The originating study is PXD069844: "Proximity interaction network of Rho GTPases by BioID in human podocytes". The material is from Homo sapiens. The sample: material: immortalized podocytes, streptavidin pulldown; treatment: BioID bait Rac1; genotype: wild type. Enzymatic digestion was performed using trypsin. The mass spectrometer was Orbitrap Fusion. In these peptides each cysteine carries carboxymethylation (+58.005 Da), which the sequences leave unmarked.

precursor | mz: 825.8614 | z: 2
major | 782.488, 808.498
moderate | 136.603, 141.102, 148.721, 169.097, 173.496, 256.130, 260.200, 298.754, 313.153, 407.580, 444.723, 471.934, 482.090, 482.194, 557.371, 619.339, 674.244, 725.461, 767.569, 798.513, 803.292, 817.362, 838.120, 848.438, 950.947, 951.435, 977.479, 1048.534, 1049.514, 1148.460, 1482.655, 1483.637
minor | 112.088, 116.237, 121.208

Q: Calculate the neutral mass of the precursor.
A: Take the m/z, subtract 1.00728, multiply what remains by 2, and you get 1649.708 Da.

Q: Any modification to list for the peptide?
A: No reportable modification.

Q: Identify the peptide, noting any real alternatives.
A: PASGCEAETQTEELK
Certainty: confident, 99%

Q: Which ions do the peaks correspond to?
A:
* 141.102 = a2
* 169.097 = b2
* 256.130 = b3
* 260.200 = y2
* 313.153 = b4
* 619.339 = y5
* 674.244 = b7
* 803.292 = b8
* 817.362 = prec-17^2+
* 848.438 = y7
* 977.479 = y8
* 1048.534 = y9
* 1482.655 = y13

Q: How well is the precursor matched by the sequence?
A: Taking 825.8618 as the calculated m/z, the error equals -0.5 ppm.

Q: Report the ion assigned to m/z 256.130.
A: The signal at m/z 256.130 is annotated b3: the first 3 residues (PAS), charge 1+.